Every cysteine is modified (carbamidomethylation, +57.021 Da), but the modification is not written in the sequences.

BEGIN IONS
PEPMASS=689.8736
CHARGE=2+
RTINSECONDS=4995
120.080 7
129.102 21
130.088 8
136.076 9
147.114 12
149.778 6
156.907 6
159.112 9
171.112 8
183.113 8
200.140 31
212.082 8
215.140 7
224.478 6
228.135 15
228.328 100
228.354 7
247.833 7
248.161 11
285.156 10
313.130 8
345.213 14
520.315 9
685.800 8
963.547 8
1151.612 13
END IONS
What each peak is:
y1 +K: 147.114
y2 +T: 248.161
y8: 963.547
y10 +GM: 1151.612
b2 +NL: 228.135
b3 +G: 285.156
y1-H2O: 129.102
y1-NH3: 130.088
y6-NH3++: 345.213
a2: 200.140
immonium F: 120.080
First choice: NLGMEQVLFVTK
Confidence: 0.90
PTMs: none
Calculated monoisotopic mass: 1377.7326 Da
Source protein: Large ribosomal subunit protein uL4 (rplD, A0AAX2J213)
Protein positions: 145-156
Precursor neutral mass: 1377.733 Da

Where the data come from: Material from Kingella kingae PYKK081 was analysed. Conditions of this sample: strain: KK03; genotype: wild type; material: purified type IV pili; medium: chocolate agar. Protease: trypsin. Measured on Orbitrap Exploris 480.